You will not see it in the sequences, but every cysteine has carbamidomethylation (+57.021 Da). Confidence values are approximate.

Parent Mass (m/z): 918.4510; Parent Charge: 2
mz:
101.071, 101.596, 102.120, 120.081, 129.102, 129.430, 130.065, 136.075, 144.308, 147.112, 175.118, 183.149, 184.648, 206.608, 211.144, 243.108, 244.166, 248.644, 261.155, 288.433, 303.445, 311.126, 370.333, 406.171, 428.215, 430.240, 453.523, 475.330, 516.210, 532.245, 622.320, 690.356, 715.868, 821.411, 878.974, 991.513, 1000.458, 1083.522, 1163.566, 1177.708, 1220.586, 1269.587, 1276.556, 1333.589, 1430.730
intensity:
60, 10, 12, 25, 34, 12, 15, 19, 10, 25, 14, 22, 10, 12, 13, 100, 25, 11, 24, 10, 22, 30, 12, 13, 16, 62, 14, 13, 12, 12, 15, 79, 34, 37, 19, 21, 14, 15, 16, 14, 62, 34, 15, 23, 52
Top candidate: GGQYPIGGDGIAQDFVGGK [99%]
Modifications: none; Molecular formula: C81H122N22O27; Cleavages seen: 9 of 18; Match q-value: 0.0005; Protein: Possible conserved transmembrane alanine and glycine rich protein (Rv2721c, I6XF52); Protein positions: 245-263; Organism: Mycobacterium tuberculosis; Neutral mass: 1834.887 Da; Order not shown by the fragments: G1-Q3, P5-I6, G8-D9, G10-I11, A12-Q13, D14-V16
Ion assignments: 101.071 (imm(Q)), 120.081 (imm(F)), 129.102 (y1-18), 136.075 (imm(Y)), 147.112 (y1), 243.108 (b3), 261.155 (y3), 406.171 (b4), 428.215 (IAQD internal), 622.320 (y6), 715.868 (y15(2+)), 821.411 (y8), 991.513 (y10), 1163.566 (y12), 1220.586 (y13), 1430.730 (y15)

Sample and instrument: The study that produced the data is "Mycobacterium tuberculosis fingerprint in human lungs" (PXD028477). The study covers Homo sapiens and Mycobacterium tuberculosis H37Rv. Sample conditions: material: exhaled breath condensate; extract: total protein, trypsin digest. The peptides result from digestion with trypsin. Instrument of acquisition: Q Exactive HF-X.